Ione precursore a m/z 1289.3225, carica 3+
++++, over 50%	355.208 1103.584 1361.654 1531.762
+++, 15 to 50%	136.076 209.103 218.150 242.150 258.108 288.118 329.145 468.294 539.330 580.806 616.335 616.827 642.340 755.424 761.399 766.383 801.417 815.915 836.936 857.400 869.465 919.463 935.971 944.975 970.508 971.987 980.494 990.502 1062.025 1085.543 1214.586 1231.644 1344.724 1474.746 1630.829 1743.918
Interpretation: TDLRFQSAAIGALQEASEAYLVGLFEDTNLCAIHAK (0.99)
Modifications: none | Precursor mass error: +2.6 ppm | Observed mass: 3864.946 Da | Order not shown by the fragments: T1-Q6, S7-A8, Q14-E15, S17-E18, A35-K36
Fragment assignments:
y14	1531.762
y3	355.208
b10	1103.584
y12	1361.654
y11	1214.586
b9	990.502
y9	970.508
b19^2	980.494
b15^2	801.417
y15	1630.829
y6	642.340
y10	1085.543
b12	1231.644
b8	919.463
b13	1344.724
int LQ	242.150
y2	218.150
b16^2	836.936
y4	468.294
b6	761.399
y5	539.330
int QEA	329.145
y13	1474.746
int EAS	288.118
y14^2	766.383
b20^2	1062.025
int QE	258.108
b18-18^2	935.971
b11^2	580.806
int HA	209.103
y15^2	815.915
b19-17^2	971.987
y7	755.424
y8	869.465
b18^2	944.975
imm Y	136.076
y16	1743.918

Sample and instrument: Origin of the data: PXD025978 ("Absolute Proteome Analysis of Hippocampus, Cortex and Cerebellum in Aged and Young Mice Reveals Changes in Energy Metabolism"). Species of origin: Mus musculus. The sample: strain: C57BL/10J; extract: SDS lysate, MED FASP LysC and trypsin digest. Proteins were cut into peptides with trypsin. Acquisition: HCD on Q Exactive HF.